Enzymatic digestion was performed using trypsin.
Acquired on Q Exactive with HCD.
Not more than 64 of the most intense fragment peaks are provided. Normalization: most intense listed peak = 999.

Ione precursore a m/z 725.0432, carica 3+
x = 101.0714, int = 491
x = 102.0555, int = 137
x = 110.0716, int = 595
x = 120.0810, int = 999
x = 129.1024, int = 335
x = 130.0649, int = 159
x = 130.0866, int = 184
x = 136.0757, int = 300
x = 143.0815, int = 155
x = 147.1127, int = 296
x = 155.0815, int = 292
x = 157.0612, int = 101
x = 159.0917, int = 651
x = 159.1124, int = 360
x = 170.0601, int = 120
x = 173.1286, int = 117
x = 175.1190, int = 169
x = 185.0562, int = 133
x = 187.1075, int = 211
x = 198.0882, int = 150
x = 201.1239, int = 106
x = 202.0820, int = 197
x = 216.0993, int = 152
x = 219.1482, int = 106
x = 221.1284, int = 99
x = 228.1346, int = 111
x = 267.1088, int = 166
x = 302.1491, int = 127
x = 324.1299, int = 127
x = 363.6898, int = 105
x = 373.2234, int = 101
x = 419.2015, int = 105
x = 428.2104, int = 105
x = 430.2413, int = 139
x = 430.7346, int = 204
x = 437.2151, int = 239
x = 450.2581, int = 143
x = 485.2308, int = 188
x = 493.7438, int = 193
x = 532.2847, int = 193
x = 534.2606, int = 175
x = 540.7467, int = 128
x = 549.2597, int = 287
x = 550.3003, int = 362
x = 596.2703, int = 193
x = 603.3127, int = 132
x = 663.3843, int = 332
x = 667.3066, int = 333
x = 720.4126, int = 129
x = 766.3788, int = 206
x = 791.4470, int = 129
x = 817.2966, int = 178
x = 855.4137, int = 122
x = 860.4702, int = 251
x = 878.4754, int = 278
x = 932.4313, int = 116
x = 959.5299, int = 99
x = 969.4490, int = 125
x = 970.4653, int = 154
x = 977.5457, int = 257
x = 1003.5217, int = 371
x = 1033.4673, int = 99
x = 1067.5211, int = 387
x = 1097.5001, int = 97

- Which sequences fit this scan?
  RGHVFEENQVVGTPMFVVK (high, 98%)

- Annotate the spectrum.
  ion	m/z
y1	147.1127
y3++	173.1286
y6	720.4126
y8	878.4754
y9	977.5457
b4	450.2581
b6++	363.6898
b7	855.4137
b7++	428.2104
b8	969.4490
b8++	485.2308
b9	1097.5001
b9++	549.2597
y1-H2O	129.1024
y1-NH3	130.0866
y8-H2O	860.4702
y8-H2O++	430.7346
y9-H2O	959.5299
b7-H2O++	419.2015
b9-NH3++	540.7467
Imm-Q	101.0714
Imm-E	102.0555
Imm-H	110.0716
Imm-F	120.0810
Apparently also in the isolation window: EHGILIQSVQPGFVATNM(+15.99)SK/3 at m/z 724.71, with b2 267.1088, b3 324.1299, b4 437.2151, b5 550.3003, y5 596.2703, b6 663.3843, y6 667.3066, y7 766.3788, b7 791.4470, y9 970.4653, y10 1067.5211